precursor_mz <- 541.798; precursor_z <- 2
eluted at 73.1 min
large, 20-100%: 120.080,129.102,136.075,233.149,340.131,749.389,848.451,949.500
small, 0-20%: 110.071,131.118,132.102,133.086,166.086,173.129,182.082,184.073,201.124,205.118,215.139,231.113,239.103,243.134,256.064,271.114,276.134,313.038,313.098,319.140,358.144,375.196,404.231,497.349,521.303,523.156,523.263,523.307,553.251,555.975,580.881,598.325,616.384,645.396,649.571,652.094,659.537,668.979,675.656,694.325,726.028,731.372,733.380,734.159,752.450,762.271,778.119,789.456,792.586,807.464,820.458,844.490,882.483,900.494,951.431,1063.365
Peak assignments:
120.080 → immonium F
136.075 → immonium Y
182.082 → y1
239.103 → y2
276.134 → b2
404.231 → b3
616.384 → b5
789.456 → y7-H2O
807.464 → y7
844.490 → b7
Call: FQKVILDGY
Certainty: high
Competing matches: -
Modified residues: none
Molecular formula: C52H79N11O14
Calculated mass: 1081.5808 Da
Organism: Homo sapiens

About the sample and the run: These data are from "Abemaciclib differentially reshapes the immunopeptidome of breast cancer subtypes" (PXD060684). The sample under study is from Homo sapiens. MHC-I associated peptides dried, solubilized in 5% ACN/4% formic acid, separated on 25 cm Aurora C18 column with 106-min gradient on Vanquish Neo UHPLC; Orbitrap Ascend, DDA with HCD 27%. Conditions of this sample: strain: CAMA-1; material: cell line; health: breast adenocarcinoma (HR+); treatment: abemaciclib. Digestion: none; peptides measured without protease treatment. Which instrument? LTQ FT.